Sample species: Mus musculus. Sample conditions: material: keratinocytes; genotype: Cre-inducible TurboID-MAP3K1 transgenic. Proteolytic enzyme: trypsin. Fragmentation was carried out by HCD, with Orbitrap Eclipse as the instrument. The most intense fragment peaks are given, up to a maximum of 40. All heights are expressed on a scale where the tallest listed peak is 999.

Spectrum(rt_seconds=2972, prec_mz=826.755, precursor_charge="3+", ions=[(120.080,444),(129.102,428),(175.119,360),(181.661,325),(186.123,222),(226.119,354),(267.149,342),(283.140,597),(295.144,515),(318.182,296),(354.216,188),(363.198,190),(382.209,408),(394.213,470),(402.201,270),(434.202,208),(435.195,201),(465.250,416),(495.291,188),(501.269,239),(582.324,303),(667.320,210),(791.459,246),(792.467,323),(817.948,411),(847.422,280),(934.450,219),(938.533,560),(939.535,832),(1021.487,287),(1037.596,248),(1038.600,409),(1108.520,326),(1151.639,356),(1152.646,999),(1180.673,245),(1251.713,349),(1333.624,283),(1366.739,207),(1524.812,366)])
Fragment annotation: 847.42 y9, 934.45 y10 +S, 1021.49 y11 +S, 1108.52 y12 +S, 1333.62 y14 +PQ, 667.32 y14²⁺, 295.14 b2 +FF, 394.21 b3 +V, 465.25 b4 +A, 129.10 y1-H2O, 267.15 a2, 283.14 int PGQ, 318.18 int FVA, 382.21 int VPGQ, 495.29 int PGQVI, 582.32 int PGQVIS, 120.08 imm F
Shortlist:
* FFVAVPGQVISPQSSSGGADLTADK (confidence 90%)
Modifications: none
Molecular formula: C110H172N28O37
Calculated mass: 2477.2438 Da
Intensity explained: 43%
Cleavages seen: 8 of 24
From protein: C-Jun-amino-terminal kinase-interacting protein 4 (Spag9, Q58A65)
Protein's organism: Mus musculus
Measured neutral mass: 2477.243 Da
Probable co-eluting peptide: KGTDVNVFTTILTSR [z=2] - 175.12 y1, 186.12 b2, 363.20 y3, 402.20 b4, 501.27 b5, 791.46 y7, 938.53 y8, 1037.60 y9, 1151.64 y10